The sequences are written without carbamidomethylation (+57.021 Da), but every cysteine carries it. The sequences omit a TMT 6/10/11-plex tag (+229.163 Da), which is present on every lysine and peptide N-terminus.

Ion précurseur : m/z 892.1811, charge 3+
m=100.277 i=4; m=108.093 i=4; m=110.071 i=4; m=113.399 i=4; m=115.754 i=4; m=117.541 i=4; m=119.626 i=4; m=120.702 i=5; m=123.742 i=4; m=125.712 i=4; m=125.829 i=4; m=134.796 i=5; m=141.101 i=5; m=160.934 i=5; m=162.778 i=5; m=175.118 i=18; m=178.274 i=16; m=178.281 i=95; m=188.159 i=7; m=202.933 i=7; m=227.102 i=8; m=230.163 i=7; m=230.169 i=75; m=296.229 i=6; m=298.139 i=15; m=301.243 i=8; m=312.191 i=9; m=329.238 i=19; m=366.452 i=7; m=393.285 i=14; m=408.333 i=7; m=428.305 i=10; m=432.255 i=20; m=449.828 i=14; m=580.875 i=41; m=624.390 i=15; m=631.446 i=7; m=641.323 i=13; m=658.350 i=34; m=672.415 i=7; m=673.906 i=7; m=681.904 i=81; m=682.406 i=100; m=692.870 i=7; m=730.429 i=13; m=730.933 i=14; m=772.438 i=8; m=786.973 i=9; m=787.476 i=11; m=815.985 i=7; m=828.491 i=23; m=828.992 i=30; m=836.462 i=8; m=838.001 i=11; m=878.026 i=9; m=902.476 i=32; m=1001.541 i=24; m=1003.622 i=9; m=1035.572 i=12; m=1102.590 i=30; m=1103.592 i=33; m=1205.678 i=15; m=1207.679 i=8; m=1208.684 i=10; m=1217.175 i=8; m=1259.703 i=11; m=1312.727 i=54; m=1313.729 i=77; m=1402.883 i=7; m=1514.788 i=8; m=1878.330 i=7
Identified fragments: [(682.41, "b8^2+i"), (681.90, "b8^2"), (1313.73, "y12+i"), (230.17, "whole tag"), (1312.73, "y12"), (580.88, "b6^2"), (658.35, "y6"), (1103.59, "y10+i"), (902.48, "y8"), (1102.59, "y10"), (828.99, "b11-H2O^2+i"), (1001.54, "y9"), (828.49, "b11-H2O^2"), (432.26, "y4"), (329.24, "b1"), (175.12, "y1"), (624.39, "b7^2"), (298.14, "PEA internal"), (730.93, "b9^2+i"), (393.29, "b3^2"), (449.83, "b4^2"), (641.32, "y6-NH3"), (730.43, "b9^2"), (787.48, "b10^2+i"), (428.31, "b2"), (312.19, "PIT internal"), (786.97, "b10^2"), (878.03, "b12-H2O^2"), (227.10, "PE internal"), (301.24, "a1"), (1514.79, "y14")]
Ranked matches:
1. VVKLFDSDPITVMIPEAVSR (prob. 0.99)
Modifications: only the fixed ones
Elemental formula: C116[13C]8H206N26[15N]2O34S
Calculated monoisotopic mass: 2673.5181 Da
Backbone bonds with an ion: 14 of 19
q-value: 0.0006
Termini: one end was not made by the enzyme

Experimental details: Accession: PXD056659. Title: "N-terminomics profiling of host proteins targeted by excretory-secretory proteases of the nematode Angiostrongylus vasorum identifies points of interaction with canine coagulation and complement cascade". The study covers Canis lupus familiaris and Angiostrongylus vasorum. The sample: material: serum; health: healthy; tmt channels: Angiostrongylus vasorum ESP-treated and PBS control, 5 dogs each; extract: post-polymer N-terminal peptides (TAILS). Cleaved with trypsin. Precursors were fragmented using HCD; instrument: Orbitrap Fusion Lumos.